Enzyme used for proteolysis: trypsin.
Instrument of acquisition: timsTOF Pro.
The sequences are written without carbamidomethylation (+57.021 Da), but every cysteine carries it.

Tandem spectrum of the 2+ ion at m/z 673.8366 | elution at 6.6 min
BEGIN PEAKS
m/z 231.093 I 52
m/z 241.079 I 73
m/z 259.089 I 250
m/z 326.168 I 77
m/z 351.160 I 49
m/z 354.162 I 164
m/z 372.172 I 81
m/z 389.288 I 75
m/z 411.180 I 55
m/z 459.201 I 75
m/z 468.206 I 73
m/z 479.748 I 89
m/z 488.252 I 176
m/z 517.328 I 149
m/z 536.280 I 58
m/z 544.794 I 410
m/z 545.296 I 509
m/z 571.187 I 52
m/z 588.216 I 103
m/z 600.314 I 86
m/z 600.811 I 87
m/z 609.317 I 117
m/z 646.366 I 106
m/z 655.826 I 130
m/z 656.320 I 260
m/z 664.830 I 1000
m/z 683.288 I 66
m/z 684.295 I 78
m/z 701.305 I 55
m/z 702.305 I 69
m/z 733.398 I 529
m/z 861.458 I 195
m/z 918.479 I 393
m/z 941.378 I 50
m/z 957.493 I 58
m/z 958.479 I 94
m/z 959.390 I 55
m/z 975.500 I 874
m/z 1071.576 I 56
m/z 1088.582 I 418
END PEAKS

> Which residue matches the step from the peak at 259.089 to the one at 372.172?
The distance between the peaks is 113.083, which fits the residue mass of leucine or isoleucine (L/I), 113.084.

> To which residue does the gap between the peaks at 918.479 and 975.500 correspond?
The difference is 57.021, which corresponds to glycine (G), residue mass 57.021.

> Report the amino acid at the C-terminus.
Lysine (K).

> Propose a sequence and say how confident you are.
EELGGQSEELKK (99%)

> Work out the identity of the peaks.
[(664.83, "precursor-H2O++"), (975.50, "y(9)+"), (733.40, "y(6)+"), (545.30, "y(10)++ isotope"), (1088.58, "y(10)+"), (544.79, "y(10)++"), (918.48, "y(8)+"), (259.09, "b(2)+"), (861.46, "y(7)+"), (488.25, "y(9)++"), (354.16, "b(3)-H2O+"), (517.33, "y(4)+"), (609.32, "y(11)++"), (646.37, "y(5)+"), (958.48, "y(9)-NH3+"), (600.81, "y(11)-H2O++ isotope"), (600.31, "y(11)-H2O++"), (372.17, "b(3)+"), (459.20, "internal SEEL"), (241.08, "b(2)-H2O+"), (468.21, "b(5)-H2O+"), (683.29, "b(7)-H2O+"), (536.28, "y(10)-NH3++"), (957.49, "y(9)-H2O+"), (411.18, "b(4)-H2O+"), (959.39, "b(9)+"), (701.31, "b(7)+"), (231.09, "a(2)+"), (941.38, "b(9)-H2O+")]